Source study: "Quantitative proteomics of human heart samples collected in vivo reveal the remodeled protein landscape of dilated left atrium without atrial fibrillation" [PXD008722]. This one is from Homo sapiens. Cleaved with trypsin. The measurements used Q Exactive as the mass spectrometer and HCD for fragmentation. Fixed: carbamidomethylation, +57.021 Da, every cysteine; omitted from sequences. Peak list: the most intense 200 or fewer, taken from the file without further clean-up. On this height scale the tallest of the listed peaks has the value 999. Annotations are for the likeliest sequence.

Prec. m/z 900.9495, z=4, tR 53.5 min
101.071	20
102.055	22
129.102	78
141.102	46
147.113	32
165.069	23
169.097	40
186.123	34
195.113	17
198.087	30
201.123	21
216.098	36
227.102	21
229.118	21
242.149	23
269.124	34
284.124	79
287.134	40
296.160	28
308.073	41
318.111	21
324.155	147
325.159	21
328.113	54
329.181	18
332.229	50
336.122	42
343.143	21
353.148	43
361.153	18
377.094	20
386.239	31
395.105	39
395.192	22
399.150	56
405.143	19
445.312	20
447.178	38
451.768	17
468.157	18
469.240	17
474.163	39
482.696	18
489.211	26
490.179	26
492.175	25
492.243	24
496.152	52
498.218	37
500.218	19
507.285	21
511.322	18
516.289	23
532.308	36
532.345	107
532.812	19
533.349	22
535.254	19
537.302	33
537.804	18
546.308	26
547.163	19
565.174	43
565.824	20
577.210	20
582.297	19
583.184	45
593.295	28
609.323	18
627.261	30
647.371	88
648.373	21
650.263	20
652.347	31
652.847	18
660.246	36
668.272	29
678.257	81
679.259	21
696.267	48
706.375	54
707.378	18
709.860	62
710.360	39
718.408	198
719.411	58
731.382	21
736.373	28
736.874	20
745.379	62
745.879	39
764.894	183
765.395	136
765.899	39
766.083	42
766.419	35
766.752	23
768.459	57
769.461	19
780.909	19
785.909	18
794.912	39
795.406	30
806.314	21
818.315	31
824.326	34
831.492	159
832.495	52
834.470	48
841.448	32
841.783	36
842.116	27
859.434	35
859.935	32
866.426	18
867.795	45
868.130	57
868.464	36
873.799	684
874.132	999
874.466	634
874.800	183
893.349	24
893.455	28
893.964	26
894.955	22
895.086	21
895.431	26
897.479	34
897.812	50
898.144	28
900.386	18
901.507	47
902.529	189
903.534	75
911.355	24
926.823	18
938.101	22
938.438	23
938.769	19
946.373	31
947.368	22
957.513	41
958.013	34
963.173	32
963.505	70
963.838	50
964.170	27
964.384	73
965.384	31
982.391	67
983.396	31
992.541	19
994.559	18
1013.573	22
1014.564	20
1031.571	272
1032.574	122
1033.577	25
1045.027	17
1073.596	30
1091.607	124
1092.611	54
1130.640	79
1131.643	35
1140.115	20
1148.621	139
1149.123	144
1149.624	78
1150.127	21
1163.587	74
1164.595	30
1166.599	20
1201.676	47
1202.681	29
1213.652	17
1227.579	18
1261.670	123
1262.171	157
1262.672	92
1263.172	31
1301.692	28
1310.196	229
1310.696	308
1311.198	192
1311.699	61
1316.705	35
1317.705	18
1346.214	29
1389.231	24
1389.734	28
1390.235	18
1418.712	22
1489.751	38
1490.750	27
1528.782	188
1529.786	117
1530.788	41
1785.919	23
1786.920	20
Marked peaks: [(147.113, "y1"), (332.229, "y3"), (445.312, "y4"), (532.345, "y5"), (647.371, "y6"), (718.408, "y7"), (831.492, "y8"), (451.768, "y9++"), (1031.571, "y10"), (516.289, "y10++"), (1130.640, "y11"), (565.824, "y11++"), (1201.676, "y12"), (1316.705, "y13"), (1528.782, "y15"), (764.894, "y15++"), (1785.919, "y18"), (893.455, "y18++"), (957.513, "y19++"), (1148.621, "y23++"), (766.083, "y23+++"), (1261.670, "y25++"), (841.448, "y25+++"), (1310.196, "y26++"), (873.799, "y26+++"), (897.479, "y27+++"), (1389.231, "y28++"), (336.122, "b3"), (496.152, "b4"), (583.184, "b5"), (696.267, "b6"), (824.326, "b7"), (911.355, "b8"), (982.391, "b9"), (129.102, "y1-H2O"), (507.285, "y10-H2O++"), (1140.115, "y23-NH3++"), (1301.692, "y26-NH3++"), (318.111, "b3-H2O"), (565.174, "b5-H2O"), (678.257, "b6-H2O"), (806.314, "b7-H2O"), (893.349, "b8-H2O"), (964.384, "b9-H2O"), (468.157, "a4"), (668.272, "a6"), (141.102, "int(AP-CO)"), (169.097, "int(AP)"), (186.123, "int(KG)"), (195.113, "int(PP)"), (198.087, "int(QS-H2O)"), (201.123, "int(SI)"), (216.098, "int(QS)"), (227.102, "int(PE)"), (229.118, "int(VE)"), (242.149, "int(IQ)"), (269.124, "int(QSA-H2O)"), (287.134, "int(QSA)"), (308.073, "int(M[Oxidation]C)"), (324.155, "int(PPE)"), (328.113, "int(PDD)"), (329.181, "int(SIQ)"), (343.143, "int(CSI-H2O)"), (361.153, "int(CSI)"), (377.094, "int(SM[Oxidation]C-H2O)"), (386.239, "int(KGTV)"), (395.105, "int(SM[Oxidation]C)"), (395.192, "int(APPE)"), (399.150, "int(PDDA)"), (489.211, "int(CSIQ)"), (492.243, "int(PPEPA)"), (498.218, "int(PDDAV)"), (511.322, "int(PATLK)"), (593.295, "int(PPEPAT)"), (609.323, "int(PEPATL)"), (627.261, "int(PDDAVE)"), (101.071, "imm(Q)"), (102.055, "imm(E)"), (325.159, "int(PPE) isotope"), (533.349, "y5 isotope"), (648.373, "y6 isotope"), (679.259, "b6-H2O isotope"), (719.411, "y7 isotope"), (765.395, "y15++ isotope"), (765.899, "y15++ 2nd isotope"), (766.419, "y23+++ isotope"), (766.752, "y23+++ 2nd isotope"), (832.495, "y8 isotope"), (841.783, "y25+++ isotope"), (842.116, "y25+++ 2nd isotope"), (874.132, "y26+++ isotope"), (874.466, "y26+++ 2nd isotope"), (874.800, "y26+++ 3rd isotope"), (893.964, "y18++ isotope"), (897.812, "y27+++ isotope"), (898.144, "y27+++ 2nd isotope"), (958.013, "y19++ isotope"), (965.384, "b9-H2O isotope"), (983.396, "b9 isotope"), (1032.574, "y10 isotope"), (1033.577, "y10 2nd isotope"), (1131.643, "y11 isotope"), (1149.123, "y23++ isotope"), (1149.624, "y23++ 2nd isotope"), (1150.127, "y23++ 3rd isotope"), (1202.681, "y12 isotope"), (1262.171, "y25++ isotope"), (1262.672, "y25++ 2nd isotope"), (1263.172, "y25++ 3rd isotope"), (1310.696, "y26++ isotope"), (1311.198, "y26++ 2nd isotope"), (1311.699, "y26++ 3rd isotope"), (1317.705, "y13 isotope"), (1389.734, "y28++ isotope"), (1390.235, "y28++ 2nd isotope"), (1529.786, "y15 isotope"), (1530.788, "y15 2nd isotope"), (1786.920, "y18 isotope")]
Likeliest peptide: TSM[Oxidation]CSIQSAPPEPATLKGTVPDDAVEALADSLGKK
ID confidence: 99%
Close rivals: none in contention
Modified residues: oxidation on M3 | Formula: C152H254N40O56S2 | Bonds covered: 24 of 34 | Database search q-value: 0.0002 | Protein: Calpastatin (CAST, P20810) | Precursor neutral mass: 3599.769 Da | Residues whose order the peaks leave open: T1-M3, P11-E12, P13-L16, G18-V20, P21-D22, G33-K34